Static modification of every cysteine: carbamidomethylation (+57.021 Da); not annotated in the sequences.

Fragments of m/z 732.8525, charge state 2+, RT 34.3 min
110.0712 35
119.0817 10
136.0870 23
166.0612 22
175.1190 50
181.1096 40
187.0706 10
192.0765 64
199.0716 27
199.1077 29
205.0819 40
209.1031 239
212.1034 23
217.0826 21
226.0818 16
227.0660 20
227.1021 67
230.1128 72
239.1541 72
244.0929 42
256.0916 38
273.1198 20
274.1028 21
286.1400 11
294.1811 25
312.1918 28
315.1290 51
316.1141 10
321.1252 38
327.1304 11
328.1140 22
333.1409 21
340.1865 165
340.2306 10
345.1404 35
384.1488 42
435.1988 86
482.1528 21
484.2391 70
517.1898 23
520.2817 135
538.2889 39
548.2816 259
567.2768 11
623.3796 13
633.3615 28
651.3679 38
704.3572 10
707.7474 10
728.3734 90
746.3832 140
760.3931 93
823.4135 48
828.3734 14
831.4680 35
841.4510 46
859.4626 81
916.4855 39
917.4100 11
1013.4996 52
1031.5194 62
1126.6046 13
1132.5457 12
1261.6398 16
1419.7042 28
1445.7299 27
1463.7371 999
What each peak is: y2 = 205.0819, y3 = 333.1409, y9 = 917.4100, b2 = 209.1031, b4 = 435.1988, b5 = 548.2816, b7 = 746.3832, b8 = 859.4626, b9 = 916.4855, b10 = 1031.5194, y2-H2O = 187.0706, y3-H2O = 315.1290, y3-NH3 = 316.1141, b7-H2O = 728.3734, b8-H2O = 841.4510, b10-H2O = 1013.4996, a2 = 181.1096, a8 = 831.4680, int GDT-H2O = 256.0916, int GDT = 274.1028, int IGD = 286.1400, int LPT-H2O = 294.1811, int LPT = 312.1918, int DTQ-H2O = 327.1304, int PEL = 340.1865, int DTQ = 345.1404, int PTIGD = 484.2391, int PELPT = 538.2889, int PELPTI = 651.3679, immonium H = 110.0712
Proposed peptides:
- AHPELPTIGDTQDA	99%
Chemical formula: C62H97N17O24
Monoisotopic mass: 1463.6892 Da
Precursor error: +0.8 ppm
Cleavages seen: 9 of 13
Protein: Glycerol-3-phosphate dehydrogenase [NAD(+)] (LOC102656448, A0A7M7GPG1)
Residues: 348-361
Protein's organism: Apis mellifera
Residues the ladder does not order: A1-H2, P3-E4, P6-T7, D13-A14

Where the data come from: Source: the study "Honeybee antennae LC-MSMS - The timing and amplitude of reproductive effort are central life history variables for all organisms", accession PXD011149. Organism: Apis mellifera. Digestion protease: trypsin. Source instrument: Q Exactive.